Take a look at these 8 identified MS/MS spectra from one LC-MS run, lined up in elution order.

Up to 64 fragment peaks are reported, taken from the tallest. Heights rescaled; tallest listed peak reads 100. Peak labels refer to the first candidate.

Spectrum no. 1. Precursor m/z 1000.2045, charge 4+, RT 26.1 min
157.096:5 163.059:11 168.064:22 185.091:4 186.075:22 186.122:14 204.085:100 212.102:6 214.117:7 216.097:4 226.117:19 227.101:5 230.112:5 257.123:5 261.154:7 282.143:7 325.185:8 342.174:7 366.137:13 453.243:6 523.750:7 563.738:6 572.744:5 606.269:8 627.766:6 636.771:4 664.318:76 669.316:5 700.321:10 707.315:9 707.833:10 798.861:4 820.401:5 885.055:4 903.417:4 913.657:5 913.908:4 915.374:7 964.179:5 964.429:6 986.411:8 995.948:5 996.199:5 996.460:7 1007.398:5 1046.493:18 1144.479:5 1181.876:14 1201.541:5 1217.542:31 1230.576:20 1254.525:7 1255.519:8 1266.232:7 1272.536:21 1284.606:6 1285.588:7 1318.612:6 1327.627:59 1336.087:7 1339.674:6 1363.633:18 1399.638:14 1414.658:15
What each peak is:
261.154,y2
606.269,y5
707.315,y6
820.401,y7
1046.493,y9
523.750,y9^2
1230.576,y11
1327.627,y12
664.318,y12^2
1414.658,y13
707.833,y13^2
1201.541,y22^2
1363.633,y25^2
214.117,b2
342.174,b3
915.374,b8
986.411,b9
1144.479,b11
1272.536,b12
1254.525,b12-H2O
1255.519,b12-NH3
186.122,a2
995.948,parent-NH3^4
157.096,internal SP-CO
185.091,internal SP
212.102,internal TQ-H2O
216.097,internal SQ
226.117,internal QP
227.101,internal PE
230.112,internal TQ
257.123,internal QQ
282.143,internal SPP
325.185,internal PQV
453.243,internal QPQV
669.316,internal PQVQTD
996.199,parent-NH3^4 iso1
Rank 1: NVQQDNSEAGTQPQVQTDAQQTSQSPPSPELTSEENK (90%)
Calculated mass: 3996.8057 Da
Precursor error: -4.2 ppm
Backbone bonds with an ion: 15 of 36

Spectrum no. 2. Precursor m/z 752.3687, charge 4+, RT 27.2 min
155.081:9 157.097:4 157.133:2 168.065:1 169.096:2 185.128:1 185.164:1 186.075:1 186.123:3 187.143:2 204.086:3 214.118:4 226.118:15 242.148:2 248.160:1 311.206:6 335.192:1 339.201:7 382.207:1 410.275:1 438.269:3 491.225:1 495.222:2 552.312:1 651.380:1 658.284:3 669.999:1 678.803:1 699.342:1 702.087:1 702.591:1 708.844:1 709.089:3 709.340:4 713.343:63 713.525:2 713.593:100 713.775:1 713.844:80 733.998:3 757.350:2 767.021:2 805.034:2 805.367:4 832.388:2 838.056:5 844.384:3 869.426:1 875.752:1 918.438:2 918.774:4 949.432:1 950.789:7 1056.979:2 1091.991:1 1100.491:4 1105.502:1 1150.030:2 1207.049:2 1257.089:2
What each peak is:
248.160,y2
335.192,y3
495.222,y4
658.284,y5
757.350,y6
844.384,y7
491.225,y8^2
869.426,y15^2
949.432,y16^2
1056.979,y18^2
1100.491,y19^2
733.998,y19^3
1150.030,y20^2
767.021,y20^3
1207.049,y21^2
805.034,y21^3
838.056,y22^3
875.752,y23^3
918.438,y25^3
950.789,y26^3
713.343,y26^4
157.097,b2
382.207,b5
713.593,y26^4 iso1
713.844,y26^4 iso2
805.367,y21^3 iso1
918.774,y25^3 iso1
Rank 1: GVPGAIVNVSSQC(+57.02)SQRAVTNHSVYC(+57.02)STK (90%)
Calculated mass: 3005.4447 Da
Precursor error: +0.3 ppm
Backbone bonds with an ion: 17 of 27

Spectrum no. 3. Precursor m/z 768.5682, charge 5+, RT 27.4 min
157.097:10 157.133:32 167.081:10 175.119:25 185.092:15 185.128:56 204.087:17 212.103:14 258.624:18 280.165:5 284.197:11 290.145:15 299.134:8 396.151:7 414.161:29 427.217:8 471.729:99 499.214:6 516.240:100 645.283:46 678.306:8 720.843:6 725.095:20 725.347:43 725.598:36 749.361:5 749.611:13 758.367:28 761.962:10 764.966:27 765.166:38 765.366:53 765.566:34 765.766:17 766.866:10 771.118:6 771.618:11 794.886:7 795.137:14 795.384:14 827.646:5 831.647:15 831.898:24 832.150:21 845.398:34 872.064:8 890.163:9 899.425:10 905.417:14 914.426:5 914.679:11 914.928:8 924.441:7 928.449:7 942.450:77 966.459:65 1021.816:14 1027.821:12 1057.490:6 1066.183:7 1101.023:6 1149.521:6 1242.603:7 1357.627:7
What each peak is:
175.119,y1
290.145,y2
516.240,y4
258.624,y4^2
645.283,y5
758.367,y6
845.398,y7
942.450,y8
471.729,y8^2
678.306,y12^2
185.128,b2
284.197,b3
1242.603,b24^2
966.459,b28^3
1027.821,b30^3
499.214,y4-NH3
924.441,y8-H2O
157.133,a2
764.966,parent-H2O^5
765.166,parent-NH3^5
157.097,internal GV
167.081,internal PS-H2O
185.092,internal PS
212.103,internal PN
299.134,internal PNS
414.161,internal PNSD
427.217,internal PSLE
765.366,parent-NH3^5 iso1
765.566,parent-NH3^5 iso2
765.766,parent-NH3^5 iso3
Rank 1: IAVSTQAWNQHSGVVRPDGHSQGAPNSDPSLEPEDR (90%)
Calculated mass: 3837.8055 Da
Precursor error: -0.2 ppm
Backbone bonds with an ion: 10 of 35

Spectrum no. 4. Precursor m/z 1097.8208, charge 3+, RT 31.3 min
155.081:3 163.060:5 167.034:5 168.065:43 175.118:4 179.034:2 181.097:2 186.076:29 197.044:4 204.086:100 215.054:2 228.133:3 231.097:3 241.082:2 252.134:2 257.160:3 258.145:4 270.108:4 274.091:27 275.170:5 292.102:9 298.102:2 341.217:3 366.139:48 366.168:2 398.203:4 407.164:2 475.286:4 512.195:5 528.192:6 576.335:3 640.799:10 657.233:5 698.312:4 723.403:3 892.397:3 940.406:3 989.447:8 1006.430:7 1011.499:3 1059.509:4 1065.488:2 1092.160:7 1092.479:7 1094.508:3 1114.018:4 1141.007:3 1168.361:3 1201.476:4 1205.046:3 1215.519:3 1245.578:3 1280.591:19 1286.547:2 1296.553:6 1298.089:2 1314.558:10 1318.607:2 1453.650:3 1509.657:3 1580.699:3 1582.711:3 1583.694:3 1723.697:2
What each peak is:
275.170,y2
475.286,y4
576.335,y5
723.403,y6
1011.499,y8
1280.591,y11
640.799,y11^2
698.312,y12^2
1509.657,y13
1580.699,y14
989.447,y18^2
1201.476,b11
1314.558,b12
1583.694,b15
1006.430,b19^2
257.160,y2-H2O
258.145,y2-NH3
241.082,b2-H2O
298.102,b3-H2O
1296.553,b12-H2O
940.406,b18-NH3^2
231.097,a2
270.108,internal DPG
398.203,internal PTAQ
Rank 1: EEGASEEGQHFLPTAQANDPGDC(+57.02)QFTSIQK (90%)
Calculated mass: 3290.4422 Da
Precursor error: -0.5 ppm
Backbone bonds with an ion: 12 of 29

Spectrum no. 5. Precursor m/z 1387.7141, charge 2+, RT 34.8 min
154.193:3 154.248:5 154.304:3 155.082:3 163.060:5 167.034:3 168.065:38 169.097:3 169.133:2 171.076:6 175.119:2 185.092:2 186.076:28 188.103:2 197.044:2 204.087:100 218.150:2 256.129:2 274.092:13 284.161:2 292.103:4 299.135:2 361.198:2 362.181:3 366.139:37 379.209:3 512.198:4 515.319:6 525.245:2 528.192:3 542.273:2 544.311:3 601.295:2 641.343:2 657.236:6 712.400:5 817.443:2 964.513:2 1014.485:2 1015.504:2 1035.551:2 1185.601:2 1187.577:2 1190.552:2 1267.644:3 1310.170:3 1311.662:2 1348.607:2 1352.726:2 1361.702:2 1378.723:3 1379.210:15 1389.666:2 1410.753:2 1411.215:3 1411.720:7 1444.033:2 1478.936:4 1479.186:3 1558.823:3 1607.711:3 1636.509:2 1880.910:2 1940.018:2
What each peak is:
218.150,y2
515.319,y5
817.443,y8
964.513,y9
1035.551,y10
1352.726,y13
1940.018,y19
379.209,b3
542.273,b4
641.343,b5
712.400,y7-H2O
361.198,b3-H2O
362.181,b3-NH3
525.245,b4-NH3
1378.723,parent-H2O^2
1379.210,parent-NH3^2
Rank 1: QLHYVGHSQGTTIGFIAFSTNPSLAK (90%)
Calculated mass: 2773.4188 Da
Precursor error: -1.8 ppm
Backbone bonds with an ion: 10 of 25

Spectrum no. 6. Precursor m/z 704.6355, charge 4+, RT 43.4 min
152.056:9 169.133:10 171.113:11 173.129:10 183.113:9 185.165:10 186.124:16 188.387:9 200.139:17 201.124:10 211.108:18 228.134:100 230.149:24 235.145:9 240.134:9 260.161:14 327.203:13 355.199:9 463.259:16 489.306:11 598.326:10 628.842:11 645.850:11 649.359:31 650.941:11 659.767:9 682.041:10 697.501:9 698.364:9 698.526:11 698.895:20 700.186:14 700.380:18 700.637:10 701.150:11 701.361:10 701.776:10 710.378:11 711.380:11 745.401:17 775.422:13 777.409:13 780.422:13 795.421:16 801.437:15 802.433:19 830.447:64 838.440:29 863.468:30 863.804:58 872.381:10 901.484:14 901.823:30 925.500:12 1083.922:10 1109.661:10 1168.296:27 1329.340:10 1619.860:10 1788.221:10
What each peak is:
260.161,y2
489.306,y4
925.500,y8
463.259,y8^2
649.359,y12^2
698.895,y13^2
780.422,y14^2
801.437,y22^3
830.447,y23^3
863.468,y24^3
901.484,y25^3
228.134,b2
327.203,b3
628.842,b12^2
710.378,b13^2
211.108,b2-NH3
200.139,a2
700.380,parent-NH3^4
171.113,internal GL
173.129,internal SI-CO
183.113,internal SI-H2O
201.124,internal SI
230.149,internal TK
700.637,parent-NH3^4 iso1
863.804,y24^3 iso1
901.823,y25^3 iso1
Rank 1: INVSGLTTKNLDYVATSIHEAVTKIQ (90%)
Calculated mass: 2814.5127 Da
Precursor error: +0.1 ppm
Backbone bonds with an ion: 10 of 25

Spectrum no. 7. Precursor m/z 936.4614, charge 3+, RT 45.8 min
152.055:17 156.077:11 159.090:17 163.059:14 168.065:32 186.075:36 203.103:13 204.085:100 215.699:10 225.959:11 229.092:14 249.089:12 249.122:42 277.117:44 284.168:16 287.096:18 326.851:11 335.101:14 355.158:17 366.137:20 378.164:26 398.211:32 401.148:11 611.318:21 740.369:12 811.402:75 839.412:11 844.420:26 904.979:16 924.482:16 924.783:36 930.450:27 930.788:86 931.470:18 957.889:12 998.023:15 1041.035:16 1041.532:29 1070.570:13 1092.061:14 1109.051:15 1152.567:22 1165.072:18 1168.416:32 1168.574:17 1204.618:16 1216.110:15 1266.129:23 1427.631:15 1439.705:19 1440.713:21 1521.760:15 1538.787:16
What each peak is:
284.168,y2
398.211,y3
611.318,y5
740.369,y6
811.402,y7
924.482,y8
1152.567,y10
1439.705,y13
1538.787,y14
1041.035,y19^2
1165.072,y21^2
1266.129,y23^2
844.420,y23^3
277.117,b2
378.164,b3
1521.760,y14-NH3
249.122,a2
930.450,parent-H2O^3
930.788,parent-NH3^3
203.103,internal TT
229.092,internal NN
249.089,internal TM(+15.99)
159.090,immonium W
1041.532,y19^2 iso1
1440.713,y13 iso1
Rank 1: FETTM(+15.99)TSWGLVVSSINNIAENVNHK (99%)
Calculated mass: 2806.3596 Da
Precursor error: +1.0 ppm
Backbone bonds with an ion: 13 of 24

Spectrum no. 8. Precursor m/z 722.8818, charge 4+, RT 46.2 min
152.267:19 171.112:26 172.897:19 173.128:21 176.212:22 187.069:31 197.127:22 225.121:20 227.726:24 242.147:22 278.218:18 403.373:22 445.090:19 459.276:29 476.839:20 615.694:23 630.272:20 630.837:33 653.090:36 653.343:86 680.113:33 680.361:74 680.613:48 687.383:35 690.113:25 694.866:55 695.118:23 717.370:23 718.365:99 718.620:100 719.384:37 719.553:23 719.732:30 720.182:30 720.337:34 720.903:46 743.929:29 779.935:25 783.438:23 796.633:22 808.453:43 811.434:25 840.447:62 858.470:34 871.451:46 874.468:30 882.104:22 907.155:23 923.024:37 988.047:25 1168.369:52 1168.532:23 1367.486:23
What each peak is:
459.276,y4
630.837,y11^2
687.383,y12^2
743.929,y13^2
858.470,y16^2
988.047,y18^2
811.434,y22^3
840.447,y23^3
680.113,y25^4
871.451,b18^2
718.365,parent-H2O^4
718.620,parent-NH3^4
242.147,internal GAL
630.272,internal PTSSEQ
680.361,y25^4 iso1
680.613,y25^4 iso2
Rank 1: GGGPTSSEQIMKTGALLLQGFIQDRAGR (90%)
Calculated mass: 2887.4974 Da
Precursor error: +0.2 ppm
Backbone bonds with an ion: 10 of 27

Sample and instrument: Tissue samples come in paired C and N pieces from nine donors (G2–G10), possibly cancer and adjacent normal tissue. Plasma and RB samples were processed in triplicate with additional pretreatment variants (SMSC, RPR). The digestion used trypsin. Ion dissociation was performed by HCD.